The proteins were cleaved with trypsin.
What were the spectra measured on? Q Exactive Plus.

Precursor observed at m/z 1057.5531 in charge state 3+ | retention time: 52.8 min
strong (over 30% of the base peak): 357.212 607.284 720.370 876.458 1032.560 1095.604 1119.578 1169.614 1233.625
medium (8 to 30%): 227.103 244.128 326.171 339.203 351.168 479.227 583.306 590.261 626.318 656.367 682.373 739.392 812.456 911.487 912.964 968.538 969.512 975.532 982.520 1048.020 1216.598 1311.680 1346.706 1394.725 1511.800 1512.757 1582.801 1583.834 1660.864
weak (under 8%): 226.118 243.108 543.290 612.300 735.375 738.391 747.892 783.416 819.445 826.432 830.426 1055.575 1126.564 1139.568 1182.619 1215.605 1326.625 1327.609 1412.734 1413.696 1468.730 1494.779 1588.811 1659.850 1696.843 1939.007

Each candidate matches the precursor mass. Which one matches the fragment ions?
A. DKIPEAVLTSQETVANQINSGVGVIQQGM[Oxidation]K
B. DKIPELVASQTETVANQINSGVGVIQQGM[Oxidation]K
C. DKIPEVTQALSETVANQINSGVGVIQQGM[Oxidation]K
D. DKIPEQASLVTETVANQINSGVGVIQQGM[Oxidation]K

Candidate C: DKIPEVTQALSETVANQINSGVGVIQQGM[Oxidation]K.

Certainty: confident
Peak labels:
ion	m/z
b2-H2O	226.118
b2-NH3	227.103
int(NQ)	243.108
b2	244.128
int(PEV)	326.171
b3-H2O	339.203
y3	351.168
b3	357.212
y4	479.227
y5-CH4SO	543.290
b5	583.306
y5-NH3	590.261
y5	607.284
int(PEVTQA)	626.318
y6-CH4SO	656.367
b6	682.373
y6	720.370
b14-NH3++	747.892
b7	783.416
y8-CH4SO	812.456
y7	819.445
y16++	830.426
y8	876.458
b8	911.487
b17++	912.964
b18++	969.512
y9	975.532
b9	982.520
y10	1032.560
y11-CH4SO	1055.575
b10	1095.604
y11	1119.578
b22-NH3++	1139.568
b11	1182.619
y12-H2O	1215.605
y12-NH3	1216.598
y12	1233.625
b12	1311.680
y13	1346.706
b13-H2O	1394.725
b13	1412.734
b14-NH3	1494.779
b14	1511.800
b29++	1512.757
b15	1582.801
y15	1588.811
y16	1659.850
b16	1696.843